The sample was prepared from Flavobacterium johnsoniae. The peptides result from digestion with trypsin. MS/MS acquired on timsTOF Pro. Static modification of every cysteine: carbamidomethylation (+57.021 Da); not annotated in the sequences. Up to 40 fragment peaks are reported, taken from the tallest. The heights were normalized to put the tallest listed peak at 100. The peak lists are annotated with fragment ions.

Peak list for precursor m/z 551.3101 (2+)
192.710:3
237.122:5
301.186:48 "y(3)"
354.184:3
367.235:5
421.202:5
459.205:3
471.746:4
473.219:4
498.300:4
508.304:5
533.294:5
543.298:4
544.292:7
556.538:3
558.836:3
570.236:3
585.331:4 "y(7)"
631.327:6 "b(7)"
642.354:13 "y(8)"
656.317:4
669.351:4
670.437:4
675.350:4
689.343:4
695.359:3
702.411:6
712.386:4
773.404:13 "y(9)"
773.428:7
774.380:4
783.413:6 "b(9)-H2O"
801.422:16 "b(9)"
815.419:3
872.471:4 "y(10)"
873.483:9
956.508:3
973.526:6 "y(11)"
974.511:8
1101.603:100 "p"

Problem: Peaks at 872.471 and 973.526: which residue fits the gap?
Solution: The match is threonine (T): gap 101.055, residue mass 101.048.

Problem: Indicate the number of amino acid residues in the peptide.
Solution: 12 residues long.

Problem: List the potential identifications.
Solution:
1. KTVMGGGGLPGK (prob. 99%)

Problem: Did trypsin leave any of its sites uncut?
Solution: Yes; the enzyme missed 1, after K1.

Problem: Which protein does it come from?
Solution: DNA gyrase subunit B (gyrB, A0A1M7C1Y7), residues 405 to 416.

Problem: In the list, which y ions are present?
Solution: y3, y7, y8, y9, y10 and y11.